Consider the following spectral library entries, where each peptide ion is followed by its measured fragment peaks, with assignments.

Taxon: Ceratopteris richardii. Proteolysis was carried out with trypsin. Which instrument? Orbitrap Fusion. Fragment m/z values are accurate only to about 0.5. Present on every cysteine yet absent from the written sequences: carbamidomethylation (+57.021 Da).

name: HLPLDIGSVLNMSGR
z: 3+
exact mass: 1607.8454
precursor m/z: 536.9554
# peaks
#1 232.2 / 16 (y2)
#2 319.2 / 23 (y3)
#3 321.0 / 46
#4 388.5 / 13
#5 417.2 / 18 (b8++)
#6 450.2 / 17 (y4)
#7 457.8 / 100
#8 460.9 / 13 (y9++)
#9 466.9 / 44 (b9++)
#10 480.2 / 64
#11 493.1 / 17
#12 504.1 / 25
#13 519.2 / 36
#14 520.1 / 47
#15 523.3 / 99 (b10++)
#16 524.5 / 39
#17 525.6 / 41
#18 526.7 / 15
#19 527.6 / 26
#20 528.4 / 55
#21 530.5 / 17
#22 564.2 / 53 (y5)
#23 565.3 / 18 (y5 iso1)
#24 580.5 / 15 (b11++)
#25 599.7 / 16
#26 610.9 / 16
#27 617.2 / 35
#28 645.7 / 23 (b12++)
#29 646.4 / 28
#30 659.3 / 18 (y6-H2O)
#31 660.4 / 13
#32 677.3 / 69 (y6)
#33 678.3 / 26 (y6 iso1)
#34 689.3 / 39 (b13++ or b6)
#35 689.9 / 26
#36 706.0 / 14
#37 713.1 / 41
#38 749.6 / 23
#39 772.4 / 15
#40 815.3 / 21
Reliability: very strong

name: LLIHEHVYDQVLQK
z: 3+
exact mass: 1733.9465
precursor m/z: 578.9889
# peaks
#1 407.9 / 11
#2 421.8 / 15 (b7++)
#3 467.4 / 12
#4 480.4 / 8
#5 484.3 / 17
#6 489.3 / 15
#7 490.2 / 9
#8 503.6 / 48 (b8++ or y12+++)
#9 531.8 / 12
#10 540.9 / 12
#11 541.8 / 14
#12 553.0 / 28
#13 561.0 / 19 (b9++)
#14 561.9 / 10
#15 567.2 / 9
#16 570.3 / 25
#17 570.9 / 27
#18 615.4 / 11 (y5)
#19 625.0 / 15 (b10++)
#20 629.8 / 9 (y10++)
#21 657.4 / 13
#22 674.6 / 19 (b11++)
#23 675.4 / 12
#24 698.5 / 39 (y11++)
#25 730.4 / 18 (y6)
#26 731.3 / 16
#27 743.3 / 16 (b6)
#28 744.3 / 9 (b6 iso1)
#29 755.0 / 100 (y12++)
#30 755.8 / 33
#31 756.6 / 12
#32 795.0 / 9 (b13++)
#33 796.1 / 14
#34 804.4 / 13
#35 811.7 / 14 (y13++)
#36 834.4 / 13
#37 893.4 / 25 (y7)
#38 894.4 / 15 (y7 iso1)
#39 930.5 / 9
#40 933.3 / 10
Reliability: very strong

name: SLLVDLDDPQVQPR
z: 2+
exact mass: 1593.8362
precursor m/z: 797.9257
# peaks
#1 272.2 / 27 (y2)
#2 314.2 / 11 (b3)
#3 400.2 / 46 (y3)
#4 401.2 / 13 (y3 iso1)
#5 623.3 / 11 (b6-H2O)
#6 641.4 / 27 (b6)
#7 697.8 / 12 (y12++)
#8 724.4 / 70 (y6)
#9 725.3 / 21 (y6 iso1)
#10 740.4 / 16
#11 756.4 / 32 (b7)
#12 767.4 / 11
#13 770.6 / 14
#14 771.4 / 11
#15 779.8 / 100
#16 780.4 / 89
#17 781.0 / 16
#18 785.8 / 26
#19 789.1 / 17 (precursor-H2O++)
#20 816.8 / 12
#21 839.3 / 37 (y7)
#22 840.5 / 14 (y7 iso1)
#23 853.5 / 15
#24 854.5 / 11
#25 866.2 / 13
#26 871.4 / 34 (b8)
#27 872.4 / 15 (b8 iso1)
#28 939.0 / 13
#29 954.4 / 56 (y8)
#30 955.5 / 26 (y8 iso1)
#31 1067.6 / 22 (y9)
#32 1109.1 / 14
#33 1177.6 / 13 (b11-H2O)
#34 1182.5 / 54 (y10)
#35 1183.6 / 30 (y10 iso1)
#36 1195.5 / 67 (b11)
#37 1196.5 / 30 (b11 iso1)
#38 1281.6 / 14 (y11)
#39 1323.6 / 63 (b12)
#40 1324.7 / 35 (b12 iso1)
Reliability: very strong